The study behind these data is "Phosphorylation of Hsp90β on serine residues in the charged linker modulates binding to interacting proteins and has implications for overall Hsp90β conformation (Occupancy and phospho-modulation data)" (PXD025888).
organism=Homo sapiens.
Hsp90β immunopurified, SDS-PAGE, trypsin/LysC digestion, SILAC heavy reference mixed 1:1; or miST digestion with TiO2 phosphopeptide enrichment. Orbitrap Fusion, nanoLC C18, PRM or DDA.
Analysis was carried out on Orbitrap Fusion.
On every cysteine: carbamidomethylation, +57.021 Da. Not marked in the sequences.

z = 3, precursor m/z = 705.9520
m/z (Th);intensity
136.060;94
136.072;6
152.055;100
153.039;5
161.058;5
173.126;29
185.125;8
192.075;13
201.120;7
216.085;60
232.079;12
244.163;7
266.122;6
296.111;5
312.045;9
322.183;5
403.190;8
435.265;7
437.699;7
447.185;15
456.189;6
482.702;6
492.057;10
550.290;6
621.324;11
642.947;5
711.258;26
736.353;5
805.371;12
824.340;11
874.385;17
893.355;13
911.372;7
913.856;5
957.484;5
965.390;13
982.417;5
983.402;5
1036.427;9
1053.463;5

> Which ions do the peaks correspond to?
y1+ +R[Label:13C(6)15N(4)]	185.125
y2+ +H	322.183
y3+ +L	435.265
y4+ +D	550.290
y5+ +A	621.324
y6+ +D	736.353
b2+ +HQ	266.122
b6+	711.258
b7+ +L	824.340
b8+ +S	911.372
b8++	456.189
b9+ +A	982.417
y7-H3PO4+	805.371
y7-H3PO4++	403.190
b8-H2O+	893.355
b8-H2O++	447.185
b9-NH3+	965.390
b9-H2O++	482.702
b10-NH3+	1036.427

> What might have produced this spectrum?
  HQQDSDLSAACS[Phospho]DADLHR[Label:13C(6)15N(4)] 0.99